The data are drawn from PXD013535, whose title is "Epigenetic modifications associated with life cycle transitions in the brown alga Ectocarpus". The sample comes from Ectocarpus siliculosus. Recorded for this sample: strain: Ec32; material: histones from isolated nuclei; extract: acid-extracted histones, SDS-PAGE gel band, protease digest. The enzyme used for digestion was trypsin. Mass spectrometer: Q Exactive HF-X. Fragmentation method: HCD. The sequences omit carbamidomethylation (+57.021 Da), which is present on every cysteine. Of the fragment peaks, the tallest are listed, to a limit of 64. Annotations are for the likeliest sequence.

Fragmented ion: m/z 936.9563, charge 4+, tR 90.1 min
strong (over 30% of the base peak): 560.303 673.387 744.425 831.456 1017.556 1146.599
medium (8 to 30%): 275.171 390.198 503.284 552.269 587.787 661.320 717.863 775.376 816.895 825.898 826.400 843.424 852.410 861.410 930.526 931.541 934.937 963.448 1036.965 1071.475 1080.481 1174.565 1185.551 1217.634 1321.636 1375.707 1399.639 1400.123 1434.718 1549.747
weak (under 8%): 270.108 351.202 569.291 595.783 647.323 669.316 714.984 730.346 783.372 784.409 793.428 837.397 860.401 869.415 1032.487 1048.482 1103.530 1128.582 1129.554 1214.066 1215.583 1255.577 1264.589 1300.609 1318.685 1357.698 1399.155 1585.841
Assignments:
y3+ +GAK 275.171
y4+ +D 390.198
y5+ +L 503.284
y6+ +G 560.303
y7+ +L 673.387
y8+ +A 744.425
y9+ +S 831.456
y10+ +V 930.526
y11+ +S 1017.556
y12+ +E 1146.599
y13+ +A 1217.634
y14+ +T 1318.685
y15+ +G 1375.707
y17+ +PL 1585.841
y17++ 793.428
b9+ 1032.487
b10+ +A 1103.530
b10++ 552.269
b11+ +A 1174.565
b11++ 587.787
b12+ +F 1321.636
b12++ 661.320
b13+ +L 1434.718
b13++ 717.863
b14+ +D 1549.747
b14++ 775.376
b15++ +T 825.898
b17++ +AM[Oxidation] 934.937
b18++ +G 963.448
b19++ +M[Oxidation] 1036.965
b20++ +S 1080.481
b22++ +PL 1185.551
b23++ +G 1214.066
b24++ +T 1264.589
y12-H2O+ 1128.582
y15-H2O+ 1357.698
b15-H2O++ 816.895
b16-H2O++ 852.410
b20-H2O++ 1071.475
b24-H2O++ 1255.577
internal PLGTAE 569.291
b15++ M+1 826.400
Assignment: LGLMDHLHDAAFLDTAM[Oxidation]GM[Oxidation]SPLGTAESVSALGLDGAK
Certainty: 0.99
Elemental formula: C160H258N42O55S3 | Intensity explained: 81% | Bond coverage: 24 of 36 | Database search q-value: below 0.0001 | Organism: Ectocarpus siliculosus